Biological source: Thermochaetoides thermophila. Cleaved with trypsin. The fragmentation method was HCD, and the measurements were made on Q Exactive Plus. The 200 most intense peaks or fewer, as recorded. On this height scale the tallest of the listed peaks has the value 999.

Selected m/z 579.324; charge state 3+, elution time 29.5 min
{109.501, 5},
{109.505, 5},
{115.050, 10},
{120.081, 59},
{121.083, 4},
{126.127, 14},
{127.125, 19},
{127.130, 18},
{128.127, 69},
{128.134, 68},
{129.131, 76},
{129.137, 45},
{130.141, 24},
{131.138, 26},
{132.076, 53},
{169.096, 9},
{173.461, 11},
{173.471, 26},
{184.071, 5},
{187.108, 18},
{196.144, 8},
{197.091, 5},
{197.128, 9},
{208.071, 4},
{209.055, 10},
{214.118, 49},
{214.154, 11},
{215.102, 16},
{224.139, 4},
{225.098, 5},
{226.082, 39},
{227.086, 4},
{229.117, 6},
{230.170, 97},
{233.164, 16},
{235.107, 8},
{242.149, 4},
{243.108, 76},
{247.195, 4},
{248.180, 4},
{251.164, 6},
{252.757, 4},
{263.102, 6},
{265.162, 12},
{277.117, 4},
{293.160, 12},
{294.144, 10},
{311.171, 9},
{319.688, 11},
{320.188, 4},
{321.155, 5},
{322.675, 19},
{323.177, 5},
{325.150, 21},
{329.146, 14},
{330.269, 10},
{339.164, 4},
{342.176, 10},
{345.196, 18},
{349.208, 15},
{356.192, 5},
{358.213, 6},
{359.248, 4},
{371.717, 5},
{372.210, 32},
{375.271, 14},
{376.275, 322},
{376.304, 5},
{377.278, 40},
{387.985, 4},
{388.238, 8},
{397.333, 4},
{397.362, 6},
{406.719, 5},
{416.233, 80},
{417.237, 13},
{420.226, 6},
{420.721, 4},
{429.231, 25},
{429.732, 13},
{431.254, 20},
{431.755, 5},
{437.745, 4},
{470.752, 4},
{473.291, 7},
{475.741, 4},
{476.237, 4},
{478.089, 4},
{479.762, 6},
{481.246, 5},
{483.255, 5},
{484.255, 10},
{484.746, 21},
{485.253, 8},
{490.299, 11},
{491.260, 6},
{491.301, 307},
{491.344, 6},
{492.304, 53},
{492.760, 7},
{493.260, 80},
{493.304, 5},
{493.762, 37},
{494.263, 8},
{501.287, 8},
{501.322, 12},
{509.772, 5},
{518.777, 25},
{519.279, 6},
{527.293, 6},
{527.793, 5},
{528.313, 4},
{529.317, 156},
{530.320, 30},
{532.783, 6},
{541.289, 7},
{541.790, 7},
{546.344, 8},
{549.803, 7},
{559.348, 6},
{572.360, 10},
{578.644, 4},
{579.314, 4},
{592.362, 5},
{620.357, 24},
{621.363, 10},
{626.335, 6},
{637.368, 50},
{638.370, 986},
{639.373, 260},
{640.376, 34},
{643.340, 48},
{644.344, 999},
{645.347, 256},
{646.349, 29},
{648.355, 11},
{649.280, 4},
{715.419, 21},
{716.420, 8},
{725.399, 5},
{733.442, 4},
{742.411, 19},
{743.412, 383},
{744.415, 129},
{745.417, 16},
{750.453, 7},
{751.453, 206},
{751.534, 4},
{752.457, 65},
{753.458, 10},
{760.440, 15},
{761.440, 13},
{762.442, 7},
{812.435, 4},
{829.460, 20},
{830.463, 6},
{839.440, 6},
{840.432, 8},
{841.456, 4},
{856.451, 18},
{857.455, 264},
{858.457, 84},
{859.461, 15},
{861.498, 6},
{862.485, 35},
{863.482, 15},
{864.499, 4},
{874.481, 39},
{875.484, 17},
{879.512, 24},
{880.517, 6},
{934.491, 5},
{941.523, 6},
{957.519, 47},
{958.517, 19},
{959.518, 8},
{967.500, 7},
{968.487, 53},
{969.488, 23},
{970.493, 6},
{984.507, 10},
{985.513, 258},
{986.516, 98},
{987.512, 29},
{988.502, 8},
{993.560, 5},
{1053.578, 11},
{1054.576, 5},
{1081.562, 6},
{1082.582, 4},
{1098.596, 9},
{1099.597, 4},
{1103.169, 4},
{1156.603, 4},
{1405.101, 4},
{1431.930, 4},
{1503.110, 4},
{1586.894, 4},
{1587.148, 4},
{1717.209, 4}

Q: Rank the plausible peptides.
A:
1) (+229.16)-DALDVNQIFDK(+229.16)	99%

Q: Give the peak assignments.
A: y1 +K(+229.16) at 376.28, y2 +D at 491.30, y3 +F at 638.37, y3^2 at 319.69, y4 +I at 751.45, y5 +Q at 879.51, y6 +N at 993.56, b1 +(+229.16)-D at 345.20, b2 +A at 416.23, b3 +L at 529.32, b4 +D at 644.34, b5 +V at 743.41, b6 +N at 857.46, b7 +Q at 985.51, b8 +I at 1098.60, y1-NH3 at 359.25, y2-H2O at 473.29, y3-H2O at 620.36, y4-H2O at 733.44, y5-H2O at 861.50, y5-NH3 at 862.49, y5-H2O^2 at 431.25, b4-H2O at 626.34, b5-H2O at 725.40, b6-H2O at 839.44, b6-NH3 at 840.43, b7-H2O at 967.50, b7-NH3 at 968.49, b8-NH3 at 1081.56, a2 at 388.24, a3 at 501.32, a5 at 715.42, a6 at 829.46, a7 at 957.52, DV-CO internal at 187.11, VN internal at 214.12, QI-CO internal at 214.15, DV internal at 215.10, LD internal at 229.12, FD-CO internal at 235.11, QI internal at 242.15, NQ internal at 243.11, FD internal at 263.10, DVN internal at 329.15, VNQ internal at 342.18, NQI internal at 356.19, imm(F) at 120.08, tag ion at 230.17, reporter ion at 126.13, reporter ion at 127.13, reporter ion at 127.13, reporter ion at 128.13, reporter ion at 128.13, reporter ion at 129.13, reporter ion at 129.14, reporter ion at 130.14, reporter ion at 131.14, imm(F) 13C at 121.08, y3^2 13C at 320.19, y1 13C at 377.28, b2 13C at 417.24, y5-H2O^2 13C at 431.76, y2 13C at 492.30, y2 13C2 at 493.30, b3 13C at 530.32, y3-H2O 13C at 621.36, y3 13C at 639.37, y3 13C2 at 640.38, b4 13C at 645.35, b4 13C2 at 646.35, a5 13C at 716.42, b5 13C at 744.42, b5 13C2 at 745.42, y4 13C at 752.46, y4 13C2 at 753.46, a6 13C at 830.46, b6 13C at 858.46, b6 13C2 at 859.46, y5-NH3 13C at 863.48, y5 13C at 880.52, a7 13C at 958.52, a7 13C2 at 959.52, b7-NH3 13C at 969.49, b7-NH3 13C2 at 970.49, b7 13C at 986.52, b7 13C2 at 987.51, b8 13C at 1099.60

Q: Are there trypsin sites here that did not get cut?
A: Missed sites: 0.

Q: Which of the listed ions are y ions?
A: y1, y2, y3, y4, y5 and y6.